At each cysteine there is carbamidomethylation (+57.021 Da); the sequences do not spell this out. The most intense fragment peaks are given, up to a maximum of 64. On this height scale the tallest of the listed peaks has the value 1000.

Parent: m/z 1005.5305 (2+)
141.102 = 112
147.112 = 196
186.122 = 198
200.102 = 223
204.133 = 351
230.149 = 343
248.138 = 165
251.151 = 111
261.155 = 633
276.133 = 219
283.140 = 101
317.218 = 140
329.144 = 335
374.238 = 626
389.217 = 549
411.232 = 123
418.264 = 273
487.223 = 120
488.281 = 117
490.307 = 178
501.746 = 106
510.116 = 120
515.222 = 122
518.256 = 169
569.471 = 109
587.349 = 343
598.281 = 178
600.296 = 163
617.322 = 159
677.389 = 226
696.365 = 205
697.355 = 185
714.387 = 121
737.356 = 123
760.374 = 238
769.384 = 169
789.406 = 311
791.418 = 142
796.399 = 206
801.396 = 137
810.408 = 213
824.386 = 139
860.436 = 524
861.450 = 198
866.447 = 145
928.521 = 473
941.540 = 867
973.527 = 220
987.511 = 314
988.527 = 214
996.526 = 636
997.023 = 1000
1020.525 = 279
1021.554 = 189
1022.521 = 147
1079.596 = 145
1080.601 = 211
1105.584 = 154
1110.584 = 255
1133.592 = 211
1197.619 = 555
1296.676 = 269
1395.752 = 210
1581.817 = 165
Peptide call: QATKGEVVSHIASDNVLGGK
Certainty: 0.99
Formula: C85H144N26O30; Bonds covered: 15 of 19; Protein match: Ribose import binding protein RbsB (rbsB, P02925); Location: 116-135; Order not fixed by the main ion series: Q1-A2, T3-K4, G5-E6, S13-D14
Fragment matches: {"997.023": "p-17^2+", "996.526": "p-18^2+", "261.155": "y3", "374.238": "y4", "1197.619": "y12", "860.436": "y9", "204.133": "y2", "587.349": "y6", "230.149": "internal-TK", "329.144": "internal-DNV", "789.406": "y8", "1296.676": "y13", "1110.584": "y11", "760.374": "b15-18^2+", "200.102": "b2", "973.527": "y10", "810.408": "b16-17^2+", "1133.592": "b11-17", "1395.752": "y14", "696.365": "b7-18", "186.122": "y2-18", "147.112": "y1", "697.355": "b7-17", "598.281": "b6-17", "769.384": "b15^2+", "1581.817": "y16", "866.447": "b17-18^2+", "791.418": "y16^2+", "411.232": "b4-18", "251.151": "internal-HI", "283.140": "b3-18"}

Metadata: The analysed material came from Escherichia coli. For digestion, trypsin was used. Mass spectrometer: Q Exactive. Fragmentation method: HCD.